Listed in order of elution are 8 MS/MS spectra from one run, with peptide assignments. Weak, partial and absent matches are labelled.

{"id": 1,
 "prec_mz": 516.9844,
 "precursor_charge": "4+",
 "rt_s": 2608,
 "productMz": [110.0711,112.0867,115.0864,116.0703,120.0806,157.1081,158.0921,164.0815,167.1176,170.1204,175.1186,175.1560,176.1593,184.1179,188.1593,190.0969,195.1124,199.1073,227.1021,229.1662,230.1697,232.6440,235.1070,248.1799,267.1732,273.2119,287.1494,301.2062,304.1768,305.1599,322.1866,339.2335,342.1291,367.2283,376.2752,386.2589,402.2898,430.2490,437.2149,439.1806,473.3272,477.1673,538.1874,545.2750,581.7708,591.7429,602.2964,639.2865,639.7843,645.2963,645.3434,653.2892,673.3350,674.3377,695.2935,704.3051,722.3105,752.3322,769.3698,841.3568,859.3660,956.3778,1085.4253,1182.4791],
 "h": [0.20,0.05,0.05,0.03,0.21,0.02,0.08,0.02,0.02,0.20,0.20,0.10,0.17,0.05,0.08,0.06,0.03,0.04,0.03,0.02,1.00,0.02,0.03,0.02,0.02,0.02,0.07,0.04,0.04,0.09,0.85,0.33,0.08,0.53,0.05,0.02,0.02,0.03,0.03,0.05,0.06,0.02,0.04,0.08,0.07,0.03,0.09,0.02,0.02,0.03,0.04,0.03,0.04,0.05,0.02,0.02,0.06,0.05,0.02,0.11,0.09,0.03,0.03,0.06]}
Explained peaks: 110.07 (immonium H); 112.09 (immonium R-NH3); 120.08 (immonium F); 157.11 (y1-H2O+); 158.09 (y1-NH3+); 167.12 (PP-CO internal); 175.12 (y1+); 184.12 (b1++); 195.11 (PP internal); 199.11 (PE-CO internal); 227.10 (PE internal); 230.17 (cleaved tag); 232.64 (b2++); 304.18 (y2-H2O+); 305.16 (y2-NH3+); 322.19 (y2+); 339.23 (a1+); 342.13 (PED internal); 367.23 (b1+); 437.21 (y3+); 439.18 (PPED internal); 581.77 (y9-H3PO4++); 639.29 (y10-H3PO4++); 639.78 (y10-H3PO4++ 13C); 645.30 (PEDFR internal); 653.29 (y5+); 722.31 (y6-H3PO4+); 752.33 (y12-H3PO4++); 859.37 (y7-H3PO4+)
Call: (tmt)-HPPEDFRHS(ph)SEDFR (95%)
Mods: a TMT 6/10/11-plex tag on the N-terminus and phosphorylation on S9 | Calculated monoisotopic mass: 2063.9054 Da | Precursor mass error: +1.5 ppm | Bonds covered: 6 of 13 | Stretches of unproven order: P3-S9, S10-E11

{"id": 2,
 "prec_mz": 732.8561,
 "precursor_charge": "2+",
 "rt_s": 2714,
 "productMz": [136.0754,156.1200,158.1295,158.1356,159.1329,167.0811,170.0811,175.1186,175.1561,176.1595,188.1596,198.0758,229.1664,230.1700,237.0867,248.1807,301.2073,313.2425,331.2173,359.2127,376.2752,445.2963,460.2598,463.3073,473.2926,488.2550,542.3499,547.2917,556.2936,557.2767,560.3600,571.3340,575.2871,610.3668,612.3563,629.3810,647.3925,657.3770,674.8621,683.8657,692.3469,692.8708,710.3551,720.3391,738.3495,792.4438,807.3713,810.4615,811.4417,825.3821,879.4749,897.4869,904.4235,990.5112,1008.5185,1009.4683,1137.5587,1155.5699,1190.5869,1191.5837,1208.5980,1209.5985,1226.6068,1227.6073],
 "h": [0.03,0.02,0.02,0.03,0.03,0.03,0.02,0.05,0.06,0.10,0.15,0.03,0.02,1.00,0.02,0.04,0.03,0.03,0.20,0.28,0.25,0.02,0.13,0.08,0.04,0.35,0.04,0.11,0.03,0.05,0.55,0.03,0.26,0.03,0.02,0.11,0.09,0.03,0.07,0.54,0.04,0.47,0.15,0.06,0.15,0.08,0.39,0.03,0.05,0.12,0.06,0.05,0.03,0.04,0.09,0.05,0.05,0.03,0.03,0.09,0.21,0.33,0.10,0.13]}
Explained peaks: 136.08 (immonium Y); 230.17 (cleaved tag); 331.22 (a1+); 359.21 (b1+); 376.28 (y1+); 445.30 (y2-H2O+); 460.26 (a2+); 463.31 (y2+); 488.26 (b2+); 542.35 (y3-H2O+); 547.29 (a3+); 557.28 (b3-H2O+); 560.36 (y3+); 575.29 (b3+); 629.38 (y4-H3PO4+); 683.87 (parent-H3PO4++); 710.36 (a4+); 720.34 (b4-H2O+); 738.35 (b4+); 792.44 (y5-H3PO4+); 807.37 (b5-H3PO4+); 879.47 (y6-H3PO4+); 904.42 (b6-H3PO4+); 1008.52 (y7-H3PO4+)
Call: (tmt)-EESYS(ph)PSK(tmt) (99%)
Mods: a TMT 6/10/11-plex tag on the N-terminus, phosphorylation on S5 and a TMT 6/10/11-plex tag on K8 | Calculated monoisotopic mass: 1463.6951 Da | Precursor mass error: +1.7 ppm | Bonds covered: 7 of 7 | Stretches of unproven order: none

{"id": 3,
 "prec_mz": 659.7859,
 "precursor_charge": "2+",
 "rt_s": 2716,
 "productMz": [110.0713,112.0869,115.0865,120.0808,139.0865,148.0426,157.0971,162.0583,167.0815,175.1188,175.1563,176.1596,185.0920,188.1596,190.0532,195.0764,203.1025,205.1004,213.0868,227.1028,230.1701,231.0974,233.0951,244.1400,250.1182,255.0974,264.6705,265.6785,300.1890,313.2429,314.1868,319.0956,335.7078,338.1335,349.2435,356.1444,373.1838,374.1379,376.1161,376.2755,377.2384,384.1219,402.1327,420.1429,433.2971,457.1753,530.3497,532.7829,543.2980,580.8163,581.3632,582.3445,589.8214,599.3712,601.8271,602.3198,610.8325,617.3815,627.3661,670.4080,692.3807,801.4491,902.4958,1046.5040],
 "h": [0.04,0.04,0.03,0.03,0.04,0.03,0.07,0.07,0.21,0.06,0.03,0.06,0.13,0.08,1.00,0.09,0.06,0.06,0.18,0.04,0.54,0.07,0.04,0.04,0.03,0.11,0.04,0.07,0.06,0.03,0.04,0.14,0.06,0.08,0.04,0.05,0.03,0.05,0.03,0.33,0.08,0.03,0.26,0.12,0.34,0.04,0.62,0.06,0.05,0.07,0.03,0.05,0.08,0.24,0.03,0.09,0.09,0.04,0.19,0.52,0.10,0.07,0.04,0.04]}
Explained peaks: 162.06 (a1+); 190.05 (b1+); 203.10 (ET-CO internal); 205.10 (TM-CO internal); 213.09 (ET-H2O internal); 230.17 (cleaved tag); 231.10 (ET internal); 233.10 (TM internal); 255.10 (b2-CH4SO+); 300.19 (y4-H3PO4++); 319.10 (b2+); 335.71 (y5-H3PO4++); 356.14 (b3-CH4SO+); 376.28 (y1+); 402.13 (b3-H2O+); 420.14 (b3+); 433.30 (y2+); 530.35 (y3+); 599.37 (y4-H3PO4+); 670.41 (y5-H3PO4+); 801.45 (y6-H3PO4+); 902.50 (y7-H3PO4+)
Call: (ac)-M(ox)ETMAS(ph)PGK(tmt) (99%)
Mods: acetylation on the N-terminus, oxidation on M1, phosphorylation on S6 and a TMT 6/10/11-plex tag on K9 | Calculated monoisotopic mass: 1317.5549 Da | Precursor mass error: +1.8 ppm | Bonds covered: 6 of 8 | Stretches of unproven order: M4-S6

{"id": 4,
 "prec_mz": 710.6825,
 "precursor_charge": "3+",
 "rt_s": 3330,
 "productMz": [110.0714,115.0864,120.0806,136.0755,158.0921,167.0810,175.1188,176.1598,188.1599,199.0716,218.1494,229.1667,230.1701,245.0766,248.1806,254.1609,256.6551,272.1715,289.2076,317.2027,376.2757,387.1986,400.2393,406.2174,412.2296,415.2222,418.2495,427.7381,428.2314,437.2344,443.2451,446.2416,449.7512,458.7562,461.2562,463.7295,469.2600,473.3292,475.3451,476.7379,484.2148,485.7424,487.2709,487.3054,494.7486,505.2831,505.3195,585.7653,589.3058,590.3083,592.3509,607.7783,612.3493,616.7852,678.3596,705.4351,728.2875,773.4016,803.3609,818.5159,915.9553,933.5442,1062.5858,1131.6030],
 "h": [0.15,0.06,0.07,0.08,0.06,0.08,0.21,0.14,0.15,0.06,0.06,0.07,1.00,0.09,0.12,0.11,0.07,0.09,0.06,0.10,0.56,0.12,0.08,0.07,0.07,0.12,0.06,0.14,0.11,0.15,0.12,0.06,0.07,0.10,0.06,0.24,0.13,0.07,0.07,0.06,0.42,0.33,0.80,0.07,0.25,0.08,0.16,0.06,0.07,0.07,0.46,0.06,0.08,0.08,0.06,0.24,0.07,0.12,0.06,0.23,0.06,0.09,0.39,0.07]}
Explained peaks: 230.17 (cleaved tag); 245.08 (DE internal); 254.16 (PR internal); 289.21 (a1+); 317.20 (b1+); 376.28 (y1+); 400.24 (b2-H2O+); 418.25 (b2+); 428.23 (b6-H3PO4++); 484.21 (PRDD internal); 485.74 (b7-H3PO4++); 487.27 (b3-H3PO4+); 487.31 (y2-H2O+); 505.32 (y2+); 589.31 (y8++); 592.35 (y3+); 607.78 (b9-H3PO4++); 705.44 (y4+); 728.29 (PRDDED internal); 773.40 (y11++); 818.52 (y5+); 933.54 (y6+); 1062.59 (y7+)
Call: (tmt)-STS(ph)PRDDEDIISEK(tmt) (99%)
Mods: a TMT 6/10/11-plex tag on the N-terminus, phosphorylation on S3 and a TMT 6/10/11-plex tag on K14 | Calculated monoisotopic mass: 2129.0295 Da | Precursor mass error: -1.8 ppm | Bonds covered: 11 of 13 | Stretches of unproven order: P4-D6

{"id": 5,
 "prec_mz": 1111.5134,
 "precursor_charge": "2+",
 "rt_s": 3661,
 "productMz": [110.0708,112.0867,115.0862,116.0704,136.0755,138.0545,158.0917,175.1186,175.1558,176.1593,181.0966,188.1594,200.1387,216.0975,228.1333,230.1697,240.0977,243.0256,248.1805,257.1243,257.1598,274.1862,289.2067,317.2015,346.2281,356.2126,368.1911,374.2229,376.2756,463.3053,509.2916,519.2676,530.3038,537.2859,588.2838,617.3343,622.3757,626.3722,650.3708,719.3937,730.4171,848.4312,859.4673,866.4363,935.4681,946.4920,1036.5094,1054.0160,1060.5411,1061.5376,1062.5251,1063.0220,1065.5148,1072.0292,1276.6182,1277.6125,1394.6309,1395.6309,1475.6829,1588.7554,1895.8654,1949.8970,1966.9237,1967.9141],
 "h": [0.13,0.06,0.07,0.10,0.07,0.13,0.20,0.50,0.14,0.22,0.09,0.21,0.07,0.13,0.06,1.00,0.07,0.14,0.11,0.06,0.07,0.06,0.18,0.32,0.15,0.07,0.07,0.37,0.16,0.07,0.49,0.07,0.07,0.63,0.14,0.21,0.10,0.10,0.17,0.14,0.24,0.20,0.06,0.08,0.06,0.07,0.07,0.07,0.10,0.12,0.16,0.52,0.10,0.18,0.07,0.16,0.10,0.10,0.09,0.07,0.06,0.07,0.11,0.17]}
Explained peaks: 112.09 (immonium R-NH3); 136.08 (immonium Y); 158.09 (y1-NH3+); 175.12 (y1+); 200.14 (QV-CO internal); 216.10 (SQ internal); 228.13 (QV internal); 230.17 (cleaved tag); 257.12 (QQ internal); 257.16 (y2-NH3+); 274.19 (y2+); 289.21 (a1+); 317.20 (b1+); 346.23 (a2+); 356.21 (b2-H2O+); 374.22 (b2+); 509.29 (a3+); 530.30 (y4+); 537.29 (b3+); 617.33 (y5+); 622.38 (a4+); 650.37 (b4+); 719.39 (b5-H3PO4+); 730.42 (y6+); 848.43 (b6-H3PO4+); 859.47 (y7+); 935.47 (b7-H3PO4+); 946.49 (y8+); 1060.54 (y9+); 1061.54 (y9+ 13C); 1062.53 (parent-H3PO4++); 1276.62 (y11+); 1394.63 (b11-H3PO4+); 1395.63 (b11-H3PO4+ 13C)
Call: (tmt)-SGYIS(ph)ESENSEISQQVR (70%); or (tmt)-SGYISES(ph)ENSEISQQVR (25%)

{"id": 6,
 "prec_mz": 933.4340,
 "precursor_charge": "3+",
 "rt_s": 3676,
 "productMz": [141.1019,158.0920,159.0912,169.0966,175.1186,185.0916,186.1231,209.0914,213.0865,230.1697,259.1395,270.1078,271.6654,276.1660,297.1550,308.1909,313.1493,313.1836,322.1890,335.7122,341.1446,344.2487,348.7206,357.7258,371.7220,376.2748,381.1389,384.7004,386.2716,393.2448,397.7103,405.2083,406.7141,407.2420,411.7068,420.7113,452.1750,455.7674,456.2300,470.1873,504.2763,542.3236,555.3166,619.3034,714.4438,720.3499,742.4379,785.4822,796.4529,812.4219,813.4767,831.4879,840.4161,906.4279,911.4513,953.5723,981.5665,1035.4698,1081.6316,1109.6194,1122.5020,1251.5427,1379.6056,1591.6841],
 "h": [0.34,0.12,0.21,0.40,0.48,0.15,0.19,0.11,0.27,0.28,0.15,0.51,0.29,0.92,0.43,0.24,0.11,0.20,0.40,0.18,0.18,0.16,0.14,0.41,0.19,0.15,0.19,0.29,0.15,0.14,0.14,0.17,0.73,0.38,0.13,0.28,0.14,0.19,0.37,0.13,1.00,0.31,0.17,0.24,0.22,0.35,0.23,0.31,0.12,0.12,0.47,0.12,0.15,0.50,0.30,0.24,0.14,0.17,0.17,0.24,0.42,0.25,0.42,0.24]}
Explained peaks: 141.10 (AP-CO internal); 158.09 (y1-NH3+); 159.09 (immonium W); 169.10 (AP internal); 175.12 (y1+); 185.09 (PD-CO internal); 213.09 (PD internal); 230.17 (cleaved tag); 259.14 (y2-NH3+); 270.11 (PDG internal); 271.67 (b3-H3PO4++); 276.17 (y2+); 297.16 (PAQ internal); 322.19 (b4-H3PO4++); 341.14 (QPD internal); 371.72 (b5-H3PO4++); 386.27 (b1+); 405.21 (y3+); 407.24 (b6-H3PO4++); 411.71 (b5-H2O++); 420.71 (b5++); 455.77 (b7-H3PO4++); 456.23 (b6++); 470.19 (PDGAE internal); 504.28 (y4+); 542.32 (b3-H3PO4+); 555.32 (b9-H3PO4++); 619.30 (y5+); 720.35 (y6+); 742.44 (b5-H3PO4+); 812.42 (a5+); 813.48 (b6-H3PO4+); 840.42 (b5+); 906.43 (y7+); 911.45 (b6+); 981.57 (b8-H3PO4+); 1035.47 (y8+); 1109.62 (b9-H3PO4+); 1122.50 (y9+); 1251.54 (y10+); 1379.61 (y12+); 1591.68 (y14+)
Call: (tmt)-RSS(ph)TVAPAQPDGAESEWTDVETR (70%); or (tmt)-RS(ph)STVAPAQPDGAESEWTDVETR (25%)

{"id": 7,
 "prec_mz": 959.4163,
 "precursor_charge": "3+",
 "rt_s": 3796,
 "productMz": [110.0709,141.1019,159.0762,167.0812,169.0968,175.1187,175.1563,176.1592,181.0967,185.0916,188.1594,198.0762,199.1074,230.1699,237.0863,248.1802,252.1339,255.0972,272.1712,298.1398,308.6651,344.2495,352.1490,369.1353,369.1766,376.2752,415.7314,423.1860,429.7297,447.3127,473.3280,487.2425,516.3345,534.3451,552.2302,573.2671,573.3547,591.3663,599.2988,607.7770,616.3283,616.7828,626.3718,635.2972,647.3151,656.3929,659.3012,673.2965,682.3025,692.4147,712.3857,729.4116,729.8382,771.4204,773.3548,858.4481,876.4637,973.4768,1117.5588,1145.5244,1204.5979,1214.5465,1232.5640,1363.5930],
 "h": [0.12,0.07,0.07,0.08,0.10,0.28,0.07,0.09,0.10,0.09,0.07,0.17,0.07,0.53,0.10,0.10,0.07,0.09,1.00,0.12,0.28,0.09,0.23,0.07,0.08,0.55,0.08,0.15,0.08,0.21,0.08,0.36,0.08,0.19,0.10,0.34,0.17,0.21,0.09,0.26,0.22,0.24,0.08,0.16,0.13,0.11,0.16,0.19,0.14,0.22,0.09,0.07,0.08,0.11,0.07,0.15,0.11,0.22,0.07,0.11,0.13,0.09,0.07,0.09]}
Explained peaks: 159.08 (SA internal); 230.17 (cleaved tag); 308.67 (b3++); 376.28 (y1+); 429.73 (b5++); 447.31 (y2+); 487.24 (b6++); 516.33 (y3-H2O+); 534.35 (y3+); 573.27 (b8++); 573.35 (y4-H2O+); 591.37 (y4+); 599.30 (b3-NH3+); 607.78 (b9-H2O++); 616.33 (b3+); 616.78 (b9++); 673.30 (b10-H2O++); 682.30 (b10++); 692.41 (y5+); 712.39 (b4-NH3+); 729.41 (b4+); 729.84 (b11-H2O++); 773.35 (b12-H3PO4++); 858.45 (b5+); 876.46 (y7-H3PO4+); 973.48 (b6+); 1145.52 (b8+); 1214.55 (b9-H2O+); 1232.56 (b9+); 1363.59 (b10+)
Call: (tmt)-RDDIEDGDSMIS(ph)SATS(ph)DTGSAK(tmt) (45%); or (tmt)-RDDIEDGDS(ph)MISSATS(ph)DTGSAK(tmt) (15%); or (tmt)-RDDIEDGDSMIS(ph)S(ph)ATSDTGSAK(tmt) (10%); or (tmt)-RDDIEDGDSMIS(ph)SAT(ph)SDTGSAK(tmt) (10%)

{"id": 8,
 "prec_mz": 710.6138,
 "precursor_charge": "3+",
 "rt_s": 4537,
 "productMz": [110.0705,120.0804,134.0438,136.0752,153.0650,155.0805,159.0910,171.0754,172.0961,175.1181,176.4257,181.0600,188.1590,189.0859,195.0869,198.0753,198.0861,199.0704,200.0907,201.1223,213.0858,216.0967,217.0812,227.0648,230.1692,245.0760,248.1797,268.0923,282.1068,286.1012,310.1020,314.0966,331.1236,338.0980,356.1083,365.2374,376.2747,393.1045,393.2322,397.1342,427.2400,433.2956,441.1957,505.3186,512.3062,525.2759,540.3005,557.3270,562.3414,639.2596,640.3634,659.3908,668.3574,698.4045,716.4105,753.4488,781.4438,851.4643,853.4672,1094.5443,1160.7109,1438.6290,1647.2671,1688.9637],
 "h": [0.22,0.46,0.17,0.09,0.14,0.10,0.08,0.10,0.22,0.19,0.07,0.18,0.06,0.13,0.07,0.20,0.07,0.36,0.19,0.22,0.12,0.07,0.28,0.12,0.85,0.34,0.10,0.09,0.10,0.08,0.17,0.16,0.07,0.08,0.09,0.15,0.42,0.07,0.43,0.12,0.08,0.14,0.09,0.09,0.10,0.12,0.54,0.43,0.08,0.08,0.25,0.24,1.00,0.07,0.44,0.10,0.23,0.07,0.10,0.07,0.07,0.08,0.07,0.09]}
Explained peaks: 120.08 (immonium F); 134.04 (y1+); 136.08 (immonium Y); 230.17 (cleaved tag); 245.08 (y2-H2O+); 365.24 (a1+); 393.23 (b1+); 512.31 (a2+); 540.30 (b2+); 640.36 (a3+); 668.36 (b3+); 753.45 (a4+); 781.44 (b4+)
Call: (tmt)-YFQIS(ph)QDEDESESED (45%); or (tmt)-YFQISQDEDES(ph)ESED (25%); or (tmt)-YFQISQDEDESES(ph)ED (15%)

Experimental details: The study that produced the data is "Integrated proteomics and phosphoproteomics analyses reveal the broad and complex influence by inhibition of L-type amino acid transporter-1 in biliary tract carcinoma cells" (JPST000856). The sample derives from Homo sapiens. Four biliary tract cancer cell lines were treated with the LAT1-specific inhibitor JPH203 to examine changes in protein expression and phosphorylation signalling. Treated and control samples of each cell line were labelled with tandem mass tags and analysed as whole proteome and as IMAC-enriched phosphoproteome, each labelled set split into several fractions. Proteins were subjected to digestion with trypsin. Acquired on Q Exactive.